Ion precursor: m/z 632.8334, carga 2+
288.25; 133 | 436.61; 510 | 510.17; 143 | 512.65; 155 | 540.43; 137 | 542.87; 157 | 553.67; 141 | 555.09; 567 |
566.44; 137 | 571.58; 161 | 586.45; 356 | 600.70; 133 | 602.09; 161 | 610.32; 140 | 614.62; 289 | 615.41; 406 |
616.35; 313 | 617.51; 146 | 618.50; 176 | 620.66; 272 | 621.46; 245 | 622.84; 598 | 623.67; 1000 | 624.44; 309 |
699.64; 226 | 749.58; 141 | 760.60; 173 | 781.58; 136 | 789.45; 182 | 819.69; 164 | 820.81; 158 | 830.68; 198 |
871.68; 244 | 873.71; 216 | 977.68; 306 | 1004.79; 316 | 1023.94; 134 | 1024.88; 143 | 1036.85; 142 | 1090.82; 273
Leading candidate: GVMM[Oxidation]MLNALIR (0.70); GVM[Oxidation]MMLNALIR (0.20); GVMMM[Oxidation]LNALIR (0.05)
Protein: Aminotransferase class I/classII large domain-containing protein (SELMODRAFT_145611, D8RBH6) | Location: 142-152 | Organism: Selaginella moellendorffii | Precursor neutral mass: 1263.652 Da
Peak assignments, assuming the first:
623.67  p-H2O++
555.09  y9++
586.45  y5+
977.68  y8+
699.64  y6+
830.68  y7+
566.44  b5+
288.25  b3+

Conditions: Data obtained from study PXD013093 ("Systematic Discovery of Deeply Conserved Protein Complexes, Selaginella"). This one is from Selaginella moellendorffii. Conditions of this sample: run type: fraction series; material: green tissue; extract: native protein extract, size exclusion chromatography; fraction: SEC fraction 20. The protein sample was treated with trypsin for digestion. Acquired on Orbitrap Fusion Lumos. Fragments were measured at unit resolution, so match them within 0.5 m/z.